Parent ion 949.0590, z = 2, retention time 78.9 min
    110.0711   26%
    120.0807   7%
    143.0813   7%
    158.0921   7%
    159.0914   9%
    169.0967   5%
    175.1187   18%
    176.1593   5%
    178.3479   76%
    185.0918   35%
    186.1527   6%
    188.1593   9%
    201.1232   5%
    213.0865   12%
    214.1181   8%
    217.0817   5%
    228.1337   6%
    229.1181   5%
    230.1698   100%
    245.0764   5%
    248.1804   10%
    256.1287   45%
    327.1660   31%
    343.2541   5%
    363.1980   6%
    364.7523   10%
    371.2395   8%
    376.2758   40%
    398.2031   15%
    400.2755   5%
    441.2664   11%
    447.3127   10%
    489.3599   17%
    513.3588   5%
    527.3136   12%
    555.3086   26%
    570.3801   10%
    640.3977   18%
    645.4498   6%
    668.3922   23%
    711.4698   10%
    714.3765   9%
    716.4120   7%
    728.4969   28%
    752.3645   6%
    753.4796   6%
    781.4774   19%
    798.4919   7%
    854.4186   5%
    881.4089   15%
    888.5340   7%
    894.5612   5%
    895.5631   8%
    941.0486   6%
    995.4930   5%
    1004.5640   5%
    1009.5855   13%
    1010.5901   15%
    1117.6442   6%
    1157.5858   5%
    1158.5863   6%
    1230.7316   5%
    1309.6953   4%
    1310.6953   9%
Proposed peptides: {"[+229.1629]-PNNLLLDENGVLK[+229.1629]": "99%"}
Chemical formula: C79[13C]8H147N19[15N]2O25 | Mass error: -2.7 ppm | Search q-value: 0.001 | Residues whose order the peaks leave open: P1-N2, E8-N9
Assigned peaks: 230.1698: tag ion; 376.2758: y(1); 555.3086: b(3); 668.3922: b(4); 781.4774: b(5); 640.3977: a(4); 489.3599: y(2); 1010.5901: b(7) 13C; 1009.5855: b(7); 527.3136: a(3); 441.2664: b(2); 888.5340: y(6); 645.4498: y(4); 753.4796: a(5); 894.5612: b(6); 1309.6953: b(10)

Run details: The study covers Homo sapiens and Mus musculus. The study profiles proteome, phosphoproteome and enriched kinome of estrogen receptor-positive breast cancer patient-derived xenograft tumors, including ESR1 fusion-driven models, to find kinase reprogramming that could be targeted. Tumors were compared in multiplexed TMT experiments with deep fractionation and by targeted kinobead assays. Sample details: material: patient-derived xenograft tumor; clinical group: ER-positive breast cancer; fraction: 05. Enzymatic digestion was performed using trypsin. Instrument: LTQ Orbitrap; fragmentation: HCD.